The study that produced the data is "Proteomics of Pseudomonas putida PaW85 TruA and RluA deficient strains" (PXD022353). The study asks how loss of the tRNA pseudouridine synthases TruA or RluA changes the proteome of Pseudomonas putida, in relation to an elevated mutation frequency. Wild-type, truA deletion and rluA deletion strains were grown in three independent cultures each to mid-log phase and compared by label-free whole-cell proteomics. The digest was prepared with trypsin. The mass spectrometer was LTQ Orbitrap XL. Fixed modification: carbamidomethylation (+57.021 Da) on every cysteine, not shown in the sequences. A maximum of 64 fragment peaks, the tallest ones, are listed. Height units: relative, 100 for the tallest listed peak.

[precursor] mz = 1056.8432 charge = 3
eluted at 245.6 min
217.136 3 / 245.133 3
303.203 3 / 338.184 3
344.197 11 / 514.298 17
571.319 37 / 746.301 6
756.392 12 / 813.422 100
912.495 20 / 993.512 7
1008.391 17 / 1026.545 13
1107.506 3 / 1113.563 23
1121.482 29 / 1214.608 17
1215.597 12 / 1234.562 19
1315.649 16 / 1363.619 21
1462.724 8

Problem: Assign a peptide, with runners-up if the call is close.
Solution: MLEEQDFDLIEPVFFTTSNVGGQGPNVGK (prob. 99%)

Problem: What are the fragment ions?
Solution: a2 = 217.136, b2 = 245.133, y3 = 303.203, int. PVF = 344.197, y5 = 514.298, y6 = 571.319, b6 = 746.301, y8 = 756.392, y9 = 813.422, y10 = 912.495, b8 = 1008.391, y11 = 1026.545, y12 = 1113.563, b9 = 1121.482, y13 = 1214.608, b10 = 1234.562, y14 = 1315.649, b11 = 1363.619, y15 = 1462.724